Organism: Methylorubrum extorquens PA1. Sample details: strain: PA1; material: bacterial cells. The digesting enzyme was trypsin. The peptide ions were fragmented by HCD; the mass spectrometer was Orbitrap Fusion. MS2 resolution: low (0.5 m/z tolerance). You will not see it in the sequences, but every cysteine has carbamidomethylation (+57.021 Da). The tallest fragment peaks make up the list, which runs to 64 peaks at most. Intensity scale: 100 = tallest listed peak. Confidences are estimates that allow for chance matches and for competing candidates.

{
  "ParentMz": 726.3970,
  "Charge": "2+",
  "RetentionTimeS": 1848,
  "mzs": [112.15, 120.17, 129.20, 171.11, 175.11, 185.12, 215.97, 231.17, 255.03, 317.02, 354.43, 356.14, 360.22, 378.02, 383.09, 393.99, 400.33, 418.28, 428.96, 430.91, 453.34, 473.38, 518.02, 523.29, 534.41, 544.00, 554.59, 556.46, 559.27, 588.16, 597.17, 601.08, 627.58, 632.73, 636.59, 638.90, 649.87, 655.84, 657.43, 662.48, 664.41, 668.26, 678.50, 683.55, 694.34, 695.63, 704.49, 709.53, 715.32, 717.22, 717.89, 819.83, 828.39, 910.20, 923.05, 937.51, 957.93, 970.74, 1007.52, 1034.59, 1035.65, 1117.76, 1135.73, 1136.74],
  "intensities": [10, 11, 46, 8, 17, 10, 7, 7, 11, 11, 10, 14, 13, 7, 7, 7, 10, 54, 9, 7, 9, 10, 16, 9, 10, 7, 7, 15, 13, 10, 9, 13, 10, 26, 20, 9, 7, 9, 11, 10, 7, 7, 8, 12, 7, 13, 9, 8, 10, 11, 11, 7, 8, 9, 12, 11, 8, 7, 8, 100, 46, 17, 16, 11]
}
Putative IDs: {"TSKTPTSIYLANR": "very high"}
Mods: none; Formula: C63H106N18O21; Mass error: +1.0 ppm; Share of listed intensity explained: 36%; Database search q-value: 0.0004; Species: Methylorubrum extorquens; Observed mass: 1450.779 Da
Labelled peaks: 171.11 is b2-H2O | 175.11 is y1 | 360.22 is y3 | 400.33 is b4-H2O | 418.28 is b4 | 473.38 is y4 | 518.02 is y9^2 | 937.51 is y8 | 1034.59 is y9 | 1035.65 is y9 M+1 | 1135.73 is y10 | 1136.74 is y10 M+1